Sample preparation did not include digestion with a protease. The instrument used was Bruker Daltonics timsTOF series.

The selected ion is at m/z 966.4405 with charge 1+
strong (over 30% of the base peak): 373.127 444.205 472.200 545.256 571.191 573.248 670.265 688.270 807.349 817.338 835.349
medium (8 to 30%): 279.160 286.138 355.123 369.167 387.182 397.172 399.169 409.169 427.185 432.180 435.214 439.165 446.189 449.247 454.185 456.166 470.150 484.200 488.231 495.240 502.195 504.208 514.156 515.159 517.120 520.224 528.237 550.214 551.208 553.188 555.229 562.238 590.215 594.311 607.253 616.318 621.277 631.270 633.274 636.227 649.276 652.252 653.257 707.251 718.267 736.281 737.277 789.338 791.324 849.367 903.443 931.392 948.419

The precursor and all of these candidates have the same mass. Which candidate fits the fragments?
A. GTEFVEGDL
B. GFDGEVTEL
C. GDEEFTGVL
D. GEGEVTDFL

D, that is, GEGEVTDFL.

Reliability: 0.99
Interpreted peaks: b8 = 835.349, b7 = 688.270, b5 = 472.200, b7-H2O = 670.265, a5 = 444.205, b4 = 373.127, b6 = 573.248, b8-H2O = 817.338, a8 = 807.349, a6 = 545.256, parent-H2O = 948.419, y5 = 594.311, b5-H2O = 454.185, b6-H2O = 555.229, int. GEVT = 387.182, int. GEV = 286.138, b4-H2O = 355.123, y4 = 495.240, y2 = 279.160